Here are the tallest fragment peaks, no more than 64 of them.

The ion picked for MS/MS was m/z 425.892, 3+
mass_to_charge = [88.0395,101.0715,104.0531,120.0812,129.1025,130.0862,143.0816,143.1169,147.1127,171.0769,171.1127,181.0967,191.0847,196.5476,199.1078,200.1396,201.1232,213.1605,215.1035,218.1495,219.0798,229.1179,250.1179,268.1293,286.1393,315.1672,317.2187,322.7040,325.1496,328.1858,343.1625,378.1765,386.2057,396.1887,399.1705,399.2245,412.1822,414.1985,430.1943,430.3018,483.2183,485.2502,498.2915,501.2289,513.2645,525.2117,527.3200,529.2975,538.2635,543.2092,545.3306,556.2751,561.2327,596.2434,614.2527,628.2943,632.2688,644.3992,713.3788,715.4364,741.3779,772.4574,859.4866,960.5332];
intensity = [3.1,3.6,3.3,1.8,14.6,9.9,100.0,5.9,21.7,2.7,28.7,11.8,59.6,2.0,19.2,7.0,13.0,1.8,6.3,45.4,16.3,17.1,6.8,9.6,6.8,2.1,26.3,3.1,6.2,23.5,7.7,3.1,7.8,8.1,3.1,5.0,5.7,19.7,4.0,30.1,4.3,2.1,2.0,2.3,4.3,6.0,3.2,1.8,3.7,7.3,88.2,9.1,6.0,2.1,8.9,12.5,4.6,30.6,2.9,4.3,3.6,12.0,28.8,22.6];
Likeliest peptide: SMPTSGAVDLVAK
Certainty: very strong
Chemical formula: C54H94N14O19S
Calculated mass: 1274.6540 Da
Share of listed intensity explained: 75%
Cleavages seen: 11 of 12
Neutral mass: 1274.654 Da
Order not fixed by the main ion series: S1-M2
Peak assignments: 88.04 D immonium | 104.05 M immonium | 129.10 y1-H2O | 130.09 y1-NH3 | 143.12 int. AV-CO | 147.11 y1 | 171.11 int. AV | 181.10 int. PT-H2O | 191.08 a2 | 199.11 int. PT | 200.14 y2-H2O | 201.12 y2-NH3 | 213.16 int. LV | 215.10 int. VD | 218.15 y2 | 219.08 b2 | 229.12 int. DL | 268.13 int. PTS-H2O | 286.14 int. PTS | 315.17 int. SGAV | 317.22 y3 | 322.70 y6++ | 328.19 int. VDL | 343.16 int. PTSG | 399.17 b4-H2O | 399.22 int. AVDL | 414.20 int. PTSGA | 430.30 y4 | 513.26 int. PTSGAV | 527.32 y5-H2O | 529.30 y11++ | 545.33 y5 | 561.23 b6 | 614.25 b7-H2O | 632.27 b7 | 644.40 y6 | 715.44 y7 | 772.46 y8 | 859.49 y9 | 960.53 y10

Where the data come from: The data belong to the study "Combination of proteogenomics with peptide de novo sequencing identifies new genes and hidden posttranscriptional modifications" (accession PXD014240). The sample under study is from Sordaria macrospora. Experimental condition: strain: R19027 (wild type); genotype: wild type; genome: PRJNA391581; material: mycelium; time: 7 days; medium: BMM liquid medium; method: trypsin digestion, pH 8. Proteins were cut into peptides with trypsin.